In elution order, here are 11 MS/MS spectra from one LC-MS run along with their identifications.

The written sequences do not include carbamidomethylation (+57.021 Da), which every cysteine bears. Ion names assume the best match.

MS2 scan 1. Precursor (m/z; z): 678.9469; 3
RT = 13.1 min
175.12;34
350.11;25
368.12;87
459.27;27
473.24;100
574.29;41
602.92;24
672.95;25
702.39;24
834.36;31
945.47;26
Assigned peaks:
175.12 y1
459.27 y4
574.29 y5
702.39 y6
945.47 y9
473.24 y9++
834.36 y16++
368.12 b3
350.11 b3-H2O
672.95 precursor-H2O+++
Peptide call: DDHGYDQSGDGGEKDGINR
Confidence in the match: probable, 90%
Calculated monoisotopic mass: 2033.8311 Da | Species: Paracoccus denitrificans

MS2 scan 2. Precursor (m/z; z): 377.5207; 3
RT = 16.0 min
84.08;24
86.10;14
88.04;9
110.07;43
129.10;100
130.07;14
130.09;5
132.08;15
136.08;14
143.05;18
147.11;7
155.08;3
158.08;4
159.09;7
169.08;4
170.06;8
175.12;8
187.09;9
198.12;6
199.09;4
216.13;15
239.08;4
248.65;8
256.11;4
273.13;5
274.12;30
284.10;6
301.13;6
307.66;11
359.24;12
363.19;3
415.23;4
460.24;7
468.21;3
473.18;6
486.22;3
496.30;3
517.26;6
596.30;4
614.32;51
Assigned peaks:
147.11 y1
363.19 y3
460.24 y4
517.26 y5
614.32 y6
307.66 y6++
415.23 y8++
129.10 y1-H2O
130.09 y1-NH3
596.30 y6-H2O
284.10 b2-H2O
88.04 a1
274.12 a2
468.21 int PGPSE
84.08 imm(K-NH3)
159.09 imm(W)
Peptide call: DWSKPGPSEK
Confidence in the match: secure, 98%
Calculated monoisotopic mass: 1129.5404 Da | Species: Paracoccus denitrificans

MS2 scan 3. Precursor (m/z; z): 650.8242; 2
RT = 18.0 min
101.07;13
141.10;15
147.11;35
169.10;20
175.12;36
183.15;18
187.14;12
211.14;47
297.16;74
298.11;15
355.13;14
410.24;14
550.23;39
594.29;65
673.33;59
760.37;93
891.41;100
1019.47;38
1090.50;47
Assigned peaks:
175.12 y1
673.33 y6
760.37 y7
891.41 y8
1019.47 y9
1090.50 y10
594.29 y11++
211.14 b2
410.24 b4
183.15 a2
141.10 int PA-CO
169.10 int PA
297.16 int PAQ
101.07 imm(Q)
Peptide call: LPAQMSGGQQQR
Confidence in the match: secure, 99%
Calculated monoisotopic mass: 1299.6354 Da | Species: Paracoccus denitrificans

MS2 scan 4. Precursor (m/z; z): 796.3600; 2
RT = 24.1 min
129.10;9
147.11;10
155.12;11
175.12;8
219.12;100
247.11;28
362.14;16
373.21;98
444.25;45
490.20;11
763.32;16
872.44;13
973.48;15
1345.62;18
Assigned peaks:
147.11 y1
373.21 y3
444.25 y4
872.44 y8
973.48 y9
1345.62 y12
247.11 b2
362.14 b3
490.20 b4
129.10 y1-H2O
219.12 a2
Peptide call: M[Oxidation]VDQETGEEIAPEK
Confidence in the match: secure, 99%
Calculated monoisotopic mass: 1590.7083 Da | Species: Paracoccus denitrificans

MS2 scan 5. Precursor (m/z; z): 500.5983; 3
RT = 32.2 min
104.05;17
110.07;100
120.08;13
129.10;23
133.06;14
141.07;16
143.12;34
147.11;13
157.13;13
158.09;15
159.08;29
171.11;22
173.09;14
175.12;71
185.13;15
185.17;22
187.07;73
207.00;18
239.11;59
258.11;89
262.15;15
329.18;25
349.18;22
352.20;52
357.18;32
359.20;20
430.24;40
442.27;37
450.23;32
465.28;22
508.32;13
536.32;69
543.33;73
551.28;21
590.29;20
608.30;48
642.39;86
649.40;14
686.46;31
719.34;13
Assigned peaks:
175.12 y1
262.15 y2
349.18 y3
450.23 y4
551.28 y5
608.30 y6
239.11 b2
352.20 b3
465.28 b4
536.32 b5
649.40 b6
158.09 y1-NH3
590.29 y6-H2O
508.32 a5
141.07 int GT-H2O
157.13 int LA-CO
159.08 int GT
185.13 int LA
357.18 int IDQ
110.07 imm(H)
Peptide call: THILAIDQGTTSSR
Confidence in the match: secure, 99%
Calculated monoisotopic mass: 1498.7740 Da | Species: Paracoccus denitrificans

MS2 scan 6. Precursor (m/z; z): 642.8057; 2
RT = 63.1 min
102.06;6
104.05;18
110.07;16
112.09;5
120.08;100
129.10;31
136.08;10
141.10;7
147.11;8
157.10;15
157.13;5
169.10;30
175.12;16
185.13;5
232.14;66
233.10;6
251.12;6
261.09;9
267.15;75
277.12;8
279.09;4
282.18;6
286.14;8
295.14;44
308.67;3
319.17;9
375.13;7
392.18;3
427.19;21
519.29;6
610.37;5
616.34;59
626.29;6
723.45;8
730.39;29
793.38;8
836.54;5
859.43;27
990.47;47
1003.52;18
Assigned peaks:
175.12 y1
232.14 y2
319.17 y3
519.29 y5
616.34 y6
308.67 y6++
730.39 y7
859.43 y8
990.47 y9
295.14 b2
267.15 a2
233.10 int ME-CO
261.09 int ME
375.13 int MEN
102.06 imm(E)
104.05 imm(M)
112.09 imm(R-NH3)
120.08 imm(F)
Peptide call: FFMENPSLSGR
Confidence in the match: secure, 99%
Calculated monoisotopic mass: 1283.5969 Da

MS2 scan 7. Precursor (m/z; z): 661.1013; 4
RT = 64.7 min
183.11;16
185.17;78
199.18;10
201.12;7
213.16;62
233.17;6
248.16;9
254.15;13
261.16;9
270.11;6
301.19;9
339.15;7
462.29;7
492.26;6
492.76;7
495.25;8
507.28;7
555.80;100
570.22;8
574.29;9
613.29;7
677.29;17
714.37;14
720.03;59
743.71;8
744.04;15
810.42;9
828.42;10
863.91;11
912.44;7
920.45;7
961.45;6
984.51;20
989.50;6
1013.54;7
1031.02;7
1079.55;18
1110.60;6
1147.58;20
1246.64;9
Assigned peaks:
248.16 y2
462.29 y4
828.42 y7
984.51 y9
492.76 y9++
1147.58 y10
574.29 y10++
1246.64 y11
1031.02 y19++
1079.55 y20++
720.03 y20+++
743.71 y21+++
810.42 y23+++
213.16 b2
185.17 a2
183.11 int IS-H2O
201.12 int IS
270.11 int PGD
570.22 int PGDNAD
744.04 y21+++ M+1
Peptide call: VLISAPGDNADKTIVYGVNHDTLTK
Confidence in the match: probable, 90%
Calculated monoisotopic mass: 2640.3759 Da | Species: Paracoccus denitrificans

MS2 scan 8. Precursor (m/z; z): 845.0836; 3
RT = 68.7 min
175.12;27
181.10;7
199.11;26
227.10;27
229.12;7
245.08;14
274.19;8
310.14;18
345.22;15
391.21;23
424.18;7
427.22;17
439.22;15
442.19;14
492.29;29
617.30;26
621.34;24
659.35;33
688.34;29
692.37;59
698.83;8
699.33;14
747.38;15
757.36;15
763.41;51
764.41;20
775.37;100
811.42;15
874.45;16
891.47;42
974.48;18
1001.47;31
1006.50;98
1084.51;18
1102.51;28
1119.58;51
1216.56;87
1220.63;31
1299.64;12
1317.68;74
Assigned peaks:
175.12 y1
274.19 y2
345.22 y3
492.29 y4
621.34 y5
692.37 y6
763.41 y7
891.47 y8
1006.50 y9
1119.58 y10
1220.63 y11
1317.68 y12
659.35 y12++
391.21 b3
617.30 b5
688.34 b6
775.37 b7
1001.47 b9
1102.51 b10
1216.56 b11
874.45 y8-NH3
757.36 b7-H2O
1084.51 b10-H2O
698.83 b13-H2O++
699.33 b13-NH3++
747.38 a7
181.10 int PT-H2O
199.11 int PT
227.10 int PE
229.12 int LD
427.22 int PTLD
442.19 int PETN
Peptide call: RYAPEASPETNPTLDQAAEFAVR
Confidence in the match: secure, 99%
Calculated monoisotopic mass: 2532.2245 Da | Species: Paracoccus denitrificans

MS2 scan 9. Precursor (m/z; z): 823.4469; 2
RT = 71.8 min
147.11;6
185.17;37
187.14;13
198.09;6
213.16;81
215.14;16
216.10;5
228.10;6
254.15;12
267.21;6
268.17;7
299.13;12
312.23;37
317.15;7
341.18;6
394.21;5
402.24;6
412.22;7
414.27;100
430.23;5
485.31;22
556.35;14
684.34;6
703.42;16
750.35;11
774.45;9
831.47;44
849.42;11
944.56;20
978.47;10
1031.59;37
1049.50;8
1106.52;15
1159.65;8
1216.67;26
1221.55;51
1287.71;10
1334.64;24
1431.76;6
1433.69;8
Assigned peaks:
147.11 y1
414.27 y4
485.31 y5
556.35 y6
703.42 y7
774.45 y8
831.47 y9
944.56 y10
1031.59 y11
1159.65 y12
1216.67 y13
1287.71 y14
1431.76 y16
215.14 b2
430.23 b5
254.15 b3-H2O
341.18 b4-H2O
412.22 b5-H2O
684.34 b8-H2O
187.14 a2
402.24 a5
198.09 int QS-H2O
216.10 int QS
268.17 int PGL
317.15 int TGSA
Peptide call: LTGSAGQSLGAFAAPGLK
Confidence in the match: secure, 99%
Calculated monoisotopic mass: 1644.8835 Da | Species: Paracoccus denitrificans
Probably co-isolated: VLVIDGAEVNENFAR, charge 2, m/z 823.43; its peaks: b2 213.16, b3 312.23, y6 750.35, y7 849.42, y8 978.47, y9 1049.50, y10 1106.52, y11 1221.55, y12 1334.64

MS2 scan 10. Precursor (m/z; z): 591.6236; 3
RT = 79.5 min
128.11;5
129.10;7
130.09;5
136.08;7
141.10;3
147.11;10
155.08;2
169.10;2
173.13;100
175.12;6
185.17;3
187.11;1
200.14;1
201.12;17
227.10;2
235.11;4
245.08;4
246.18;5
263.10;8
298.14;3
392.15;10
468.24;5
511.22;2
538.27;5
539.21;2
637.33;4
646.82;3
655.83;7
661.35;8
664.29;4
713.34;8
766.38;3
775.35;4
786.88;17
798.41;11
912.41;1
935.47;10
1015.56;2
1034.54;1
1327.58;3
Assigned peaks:
147.11 y1
246.18 y2
661.35 y6
798.41 y7
935.47 y8
468.24 y8++
1034.54 y9
655.83 y11++
713.34 y12++
786.88 y13++
201.12 b2
129.10 y1-H2O
130.09 y1-NH3
646.82 y11-H2O++
173.13 a2
235.11 int FD-CO
245.08 int DE
263.10 int FD
392.15 int FDE
Peptide call: SIFDEFVHHASEQVK
Confidence in the match: secure, 99%
Calculated monoisotopic mass: 1771.8529 Da | Species: Paracoccus denitrificans

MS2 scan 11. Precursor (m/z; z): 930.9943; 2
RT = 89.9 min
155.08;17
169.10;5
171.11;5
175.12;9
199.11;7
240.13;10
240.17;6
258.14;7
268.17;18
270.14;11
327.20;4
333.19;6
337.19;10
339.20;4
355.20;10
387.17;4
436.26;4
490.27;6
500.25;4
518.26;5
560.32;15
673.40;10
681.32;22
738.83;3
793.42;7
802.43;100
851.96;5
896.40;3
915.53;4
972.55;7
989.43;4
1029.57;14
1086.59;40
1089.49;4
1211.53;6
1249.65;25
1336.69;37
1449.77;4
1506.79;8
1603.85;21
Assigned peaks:
175.12 y1
333.19 y3
560.32 y6
673.40 y7
915.53 y9
972.55 y10
1029.57 y11
1086.59 y12
1249.65 y13
1336.69 y14
1449.77 y15
1506.79 y16
1603.85 y17
851.96 y18++
258.14 b3
355.20 b4
793.42 y17-H2O++
240.13 b3-H2O
337.19 b4-H2O
327.20 a4
155.08 int PG
171.11 int GL
268.17 int PGL
518.26 int PGLSY
Peptide call: ASVPGLSYGGGIEIGGLGTR
Confidence in the match: secure, 99%
Calculated monoisotopic mass: 1859.9741 Da | Species: Paracoccus denitrificans

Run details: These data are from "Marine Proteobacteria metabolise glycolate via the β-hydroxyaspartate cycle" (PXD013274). The sample material stems from Paracoccus denitrificans PD1222. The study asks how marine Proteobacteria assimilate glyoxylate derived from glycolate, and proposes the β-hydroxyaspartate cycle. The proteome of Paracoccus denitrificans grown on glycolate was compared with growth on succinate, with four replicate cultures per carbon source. Conditions of this sample: strain: PD1222; material: cells; time: mid-exponential phase; extract: SDS lysate, tryptic peptides (SP3). Enzymatic digestion was performed using trypsin. Data were collected on Q Exactive.